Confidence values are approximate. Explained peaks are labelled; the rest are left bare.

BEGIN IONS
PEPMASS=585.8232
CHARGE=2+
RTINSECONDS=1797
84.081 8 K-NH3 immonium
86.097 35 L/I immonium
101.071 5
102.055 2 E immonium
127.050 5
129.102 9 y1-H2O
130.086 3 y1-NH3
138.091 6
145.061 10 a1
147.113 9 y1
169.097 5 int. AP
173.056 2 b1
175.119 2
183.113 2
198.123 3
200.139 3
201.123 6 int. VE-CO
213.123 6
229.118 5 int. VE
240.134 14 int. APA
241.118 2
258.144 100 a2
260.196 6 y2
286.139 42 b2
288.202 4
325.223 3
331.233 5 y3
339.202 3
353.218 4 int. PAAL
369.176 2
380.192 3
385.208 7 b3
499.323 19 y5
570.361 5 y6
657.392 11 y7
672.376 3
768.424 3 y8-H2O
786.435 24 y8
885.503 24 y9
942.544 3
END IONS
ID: [+57.0215]-DLVESAPAALK
Posterior probability: 0.65
Alternatives: D[+57.0215]LVESAPAALK (0.20)
The peaks do not settle the modification site.
Neutral mass: 1169.632 Da

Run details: Sample conditions: method: data-dependent acquisition. The protease here was trypsin. Fragmentation was done with HCD.